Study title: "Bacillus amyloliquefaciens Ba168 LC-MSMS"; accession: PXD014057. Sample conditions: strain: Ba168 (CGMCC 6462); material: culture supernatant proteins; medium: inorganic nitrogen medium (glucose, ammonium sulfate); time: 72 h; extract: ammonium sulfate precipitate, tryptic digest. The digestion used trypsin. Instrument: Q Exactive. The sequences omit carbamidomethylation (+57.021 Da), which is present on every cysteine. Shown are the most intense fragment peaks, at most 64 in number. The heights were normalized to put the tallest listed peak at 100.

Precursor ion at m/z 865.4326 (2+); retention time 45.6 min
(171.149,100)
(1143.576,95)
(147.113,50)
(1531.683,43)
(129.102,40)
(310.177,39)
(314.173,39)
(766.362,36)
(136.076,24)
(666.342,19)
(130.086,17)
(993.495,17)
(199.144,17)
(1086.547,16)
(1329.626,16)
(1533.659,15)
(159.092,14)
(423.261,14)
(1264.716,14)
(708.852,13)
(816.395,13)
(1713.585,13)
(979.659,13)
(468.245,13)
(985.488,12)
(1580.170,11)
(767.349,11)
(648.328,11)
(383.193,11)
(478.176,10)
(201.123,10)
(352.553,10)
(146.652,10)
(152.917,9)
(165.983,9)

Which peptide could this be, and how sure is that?
VVDSWGTYRPTGTYK (confident)

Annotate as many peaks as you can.
129.10 is y1-18; 130.09 is y1-17; 136.08 is imm. Y; 147.11 is y1; 159.09 is imm. W; 171.15 is a2; 199.14 is b2; 310.18 is y2; 314.17 is b3; 383.19 is b4-18; 468.25 is y4; 648.33 is y6-18; 666.34 is y6; 708.85 is y12^2; 766.36 is y13^2; 1086.55 is y9; 1143.58 is y10

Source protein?
Endo-1,4-beta-xylanase (xya, B5M6I0), residues 109 to 123; the same sequence is also encoded elsewhere (other genes: 3).

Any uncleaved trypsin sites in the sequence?
No.

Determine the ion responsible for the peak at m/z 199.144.
Ion: b2. m/z: 199.144. Corresponds to the first 2 residues (VV), charge 1+.